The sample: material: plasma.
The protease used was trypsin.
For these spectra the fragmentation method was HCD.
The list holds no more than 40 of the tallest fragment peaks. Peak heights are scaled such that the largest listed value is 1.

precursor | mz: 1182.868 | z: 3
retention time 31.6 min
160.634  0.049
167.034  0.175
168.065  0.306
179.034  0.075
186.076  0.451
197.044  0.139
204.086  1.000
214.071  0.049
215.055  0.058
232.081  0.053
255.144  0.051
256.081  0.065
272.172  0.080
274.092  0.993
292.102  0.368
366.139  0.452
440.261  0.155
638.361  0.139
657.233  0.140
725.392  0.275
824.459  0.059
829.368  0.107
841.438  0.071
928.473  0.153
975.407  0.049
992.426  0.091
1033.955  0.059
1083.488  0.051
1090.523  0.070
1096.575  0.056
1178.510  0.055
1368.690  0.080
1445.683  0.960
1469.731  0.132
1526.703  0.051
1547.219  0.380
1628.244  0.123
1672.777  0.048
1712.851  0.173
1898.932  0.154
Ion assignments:
mz,ion
272.172,y2 +PR
440.261,y4 +PA
638.361,y6 +PT
725.392,y7 +S
824.459,y8 +V
1096.575,y11 +SNA
1368.690,y14 +GSQ
1469.731,y15 +T
1712.851,y18 +GSV
1898.932,y19 +W
255.144,y2-NH3
Candidate: NLM[Oxidation]AMAQETGDNLY[Phospho]WGSVTGSQSNAVSPTPAPR (fair, 65%); alternatively NLMAM[Oxidation]AQET[Phospho]GDNLYWGSVTGSQSNAVSPTPAPR (speculative, 10%); alternatively NLM[Oxidation]AMAQET[Phospho]GDNLYWGSVTGSQSNAVSPTPAPR (speculative, 10%)
Positional isomers that this scan does not fully resolve.
Observed mass: 3545.582 Da